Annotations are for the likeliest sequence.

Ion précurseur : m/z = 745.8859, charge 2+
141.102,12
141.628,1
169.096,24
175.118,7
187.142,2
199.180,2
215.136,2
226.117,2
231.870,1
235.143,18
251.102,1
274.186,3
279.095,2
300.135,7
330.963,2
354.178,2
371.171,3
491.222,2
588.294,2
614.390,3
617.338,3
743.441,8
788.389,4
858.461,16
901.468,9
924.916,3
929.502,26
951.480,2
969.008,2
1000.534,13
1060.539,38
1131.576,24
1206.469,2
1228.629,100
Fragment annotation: 1228.63 is y11, 1060.54 is y9, 929.50 is y8, 1131.58 is y10, 169.10 is internal PA, 235.14 is a2, 858.46 is y7, 141.10 is internal PA-CO, 743.44 is y6, 300.14 is internal PAM, 175.12 is y1, 614.39 is y5, 274.19 is y2, 371.17 is internal PAMA
Call: YVPAMADENIIVR
Reliability: very high, 99%
Modifications: none
Theoretical neutral mass: 1489.7599 Da
Intensity explained: 83%
Backbone bonds with an ion: 9 of 12
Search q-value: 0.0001
Source protein: Methylcrotonoyl-CoA carboxylase beta chain, mitochondrial (MCCC2, Q9HCC0)
Location: 222-234
Taxon: Homo sapiens
Observed mass: 1489.757 Da
Peptide ends: one end was not made by the enzyme

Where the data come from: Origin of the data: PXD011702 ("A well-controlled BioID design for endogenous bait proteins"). The sample was obtained from Homo sapiens. Sample details: strain: HCT116; material: cells; treatment: doxorubicin and biotin; dose: doxorubicin 1 µM; biotin 50 µM; time: 24 h; medium: McCoy's 5A with dialyzed FBS; extract: streptavidin enrichment of biotinylated proteins. Proteins were digested with trypsin. Which instrument? Q Exactive. Fragment m/z values are singly charged equivalents where a charge could be assigned, and as recorded otherwise.